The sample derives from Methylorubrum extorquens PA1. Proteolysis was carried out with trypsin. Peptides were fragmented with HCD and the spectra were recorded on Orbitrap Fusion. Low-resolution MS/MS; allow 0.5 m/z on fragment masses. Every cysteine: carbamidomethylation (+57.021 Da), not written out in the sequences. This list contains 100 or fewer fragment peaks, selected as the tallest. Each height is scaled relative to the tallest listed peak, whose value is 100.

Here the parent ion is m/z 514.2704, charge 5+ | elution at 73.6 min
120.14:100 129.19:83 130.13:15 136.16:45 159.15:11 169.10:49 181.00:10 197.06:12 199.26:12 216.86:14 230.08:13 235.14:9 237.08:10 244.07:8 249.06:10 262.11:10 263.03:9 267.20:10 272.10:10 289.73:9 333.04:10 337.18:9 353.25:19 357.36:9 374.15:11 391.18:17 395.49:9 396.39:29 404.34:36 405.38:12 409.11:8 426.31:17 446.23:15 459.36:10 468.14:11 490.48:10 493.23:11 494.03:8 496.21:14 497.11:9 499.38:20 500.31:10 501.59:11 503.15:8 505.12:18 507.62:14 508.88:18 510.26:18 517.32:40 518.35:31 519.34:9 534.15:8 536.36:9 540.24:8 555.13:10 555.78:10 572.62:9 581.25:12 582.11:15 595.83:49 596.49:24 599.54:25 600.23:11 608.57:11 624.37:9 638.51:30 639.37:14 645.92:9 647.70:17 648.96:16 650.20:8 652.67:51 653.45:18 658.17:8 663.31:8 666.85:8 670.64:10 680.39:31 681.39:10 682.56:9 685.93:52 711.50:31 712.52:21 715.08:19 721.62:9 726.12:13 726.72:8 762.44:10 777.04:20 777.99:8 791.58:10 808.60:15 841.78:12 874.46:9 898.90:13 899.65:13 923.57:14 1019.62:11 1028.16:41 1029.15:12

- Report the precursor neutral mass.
  Taking the proton mass 1.00728 off the m/z and then multiplying by 5 gives 2566.316 Da.

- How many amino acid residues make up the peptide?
  Residues: 21.

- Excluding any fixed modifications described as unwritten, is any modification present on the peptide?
  No modifications to list.

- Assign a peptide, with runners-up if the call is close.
  TKPVPTFDEMKEQIDQYLTRK
Match probability: 0.99

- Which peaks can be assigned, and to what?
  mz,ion
120.14,imm(F)
129.19,y1-H2O
136.16,imm(Y)
517.32,y4
404.34,y3
680.39,y5
711.50,y11(2+)
777.04,y12(2+)
426.31,b4
808.60,y6
923.57,y7
230.08,b2
898.90,y14(2+)
405.38,y3 13C
681.39,y5 13C
624.37,b6

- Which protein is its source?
  Parvulin-like PPIase (KEC54_08565, A0AAX3WLX1), residues 248 to 268; number of other genes with the same peptide: 1.

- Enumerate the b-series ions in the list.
  b2, b4 and b6.

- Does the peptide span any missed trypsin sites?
  missed=2; after K11 and R20.

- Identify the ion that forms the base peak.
  Identity of m/z 120.14: imm(F) - the immonium ion of phenylalanine.